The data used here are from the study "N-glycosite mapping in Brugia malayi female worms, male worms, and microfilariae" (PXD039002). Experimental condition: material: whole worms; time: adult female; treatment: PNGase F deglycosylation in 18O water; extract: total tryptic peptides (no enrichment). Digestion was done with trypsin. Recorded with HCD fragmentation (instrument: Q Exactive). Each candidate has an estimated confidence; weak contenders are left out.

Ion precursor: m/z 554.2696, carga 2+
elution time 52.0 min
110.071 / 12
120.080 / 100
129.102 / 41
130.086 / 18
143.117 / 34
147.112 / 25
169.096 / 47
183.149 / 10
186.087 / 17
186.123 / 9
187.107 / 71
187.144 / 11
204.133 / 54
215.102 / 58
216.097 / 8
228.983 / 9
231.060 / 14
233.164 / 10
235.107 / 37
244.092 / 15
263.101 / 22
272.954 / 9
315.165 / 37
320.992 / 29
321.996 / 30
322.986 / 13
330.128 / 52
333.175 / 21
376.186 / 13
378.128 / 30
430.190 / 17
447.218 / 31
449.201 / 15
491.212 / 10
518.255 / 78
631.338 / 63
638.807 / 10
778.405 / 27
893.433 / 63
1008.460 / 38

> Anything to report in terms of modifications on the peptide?
No modification to report.

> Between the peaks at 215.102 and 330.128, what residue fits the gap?
The step is 115.026; aspartate (D) has residue mass 115.027 and matches it.

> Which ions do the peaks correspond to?
120.080 is imm F, 518.255 is y5, 187.107 is a2, 893.433 is y8, 631.338 is y6, 215.102 is b2, 204.133 is y2, 330.128 is b3, 129.102 is y1-H2O, 1008.460 is y9, 315.165 is y3-H2O, 235.107 is internal DF-CO, 447.218 is y4, 378.128 is internal DDF, 778.405 is y7, 147.112 is y1, 263.101 is internal DF, 333.175 is y3, 130.086 is y1-NH3, 186.087 is internal AN, 430.190 is y4-NH3, 244.092 is internal NE, 231.060 is internal DD, 376.186 is internal DFL, 491.212 is internal DDFL, 186.123 is y2-H2O, 216.097 is internal NE-CO

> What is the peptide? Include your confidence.
VDDFLANEGK (confidence 99%)

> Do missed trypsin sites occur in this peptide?
No.

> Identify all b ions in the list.
b2 and b3.